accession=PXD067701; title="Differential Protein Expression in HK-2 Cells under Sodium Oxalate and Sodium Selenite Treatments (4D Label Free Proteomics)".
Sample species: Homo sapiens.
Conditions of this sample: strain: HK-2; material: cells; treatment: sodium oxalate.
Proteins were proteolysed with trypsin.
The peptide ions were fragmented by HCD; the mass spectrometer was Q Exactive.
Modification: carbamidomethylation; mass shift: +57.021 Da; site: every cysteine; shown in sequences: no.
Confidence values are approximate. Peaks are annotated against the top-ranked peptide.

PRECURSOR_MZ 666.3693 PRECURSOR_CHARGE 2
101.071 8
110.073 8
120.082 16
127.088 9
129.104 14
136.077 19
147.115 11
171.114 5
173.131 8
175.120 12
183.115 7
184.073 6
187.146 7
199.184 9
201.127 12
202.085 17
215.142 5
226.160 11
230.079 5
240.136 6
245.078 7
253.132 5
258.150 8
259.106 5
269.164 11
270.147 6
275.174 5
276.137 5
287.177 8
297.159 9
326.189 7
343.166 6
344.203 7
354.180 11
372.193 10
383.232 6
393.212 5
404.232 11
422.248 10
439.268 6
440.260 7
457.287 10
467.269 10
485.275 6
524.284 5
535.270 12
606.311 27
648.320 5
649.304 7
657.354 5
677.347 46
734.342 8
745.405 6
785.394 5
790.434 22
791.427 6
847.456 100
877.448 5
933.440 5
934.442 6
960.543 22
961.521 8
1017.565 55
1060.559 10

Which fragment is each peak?
y1 +R at 175.120, y4 +GTA at 404.232, y5 +M at 535.270, y6 +A at 606.311, y7 +A at 677.347, y8 +L at 790.434, y9 +G at 847.456, y10 +L at 960.543, y11 +G at 1017.565, b3 +GGS at 202.085, b5 +LG at 372.193, b6 +L at 485.275, b3-H2O at 184.073, b4-H2O at 297.159, b5-H2O at 354.180, b6-H2O at 467.269, b7-H2O at 524.284, int(LG) at 171.114, int(SL-CO) at 173.131, int(SL-H2O) at 183.115, int(SL) at 201.127, int(GSL-H2O) at 240.136, int(GSL) at 258.150

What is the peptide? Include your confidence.
GGSLGLGLAAMGTAR
Match probability: 99%

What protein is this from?
26S proteasome non-ATPase regulatory subunit 1 (PSMD1, Q99460), residues 476 to 490.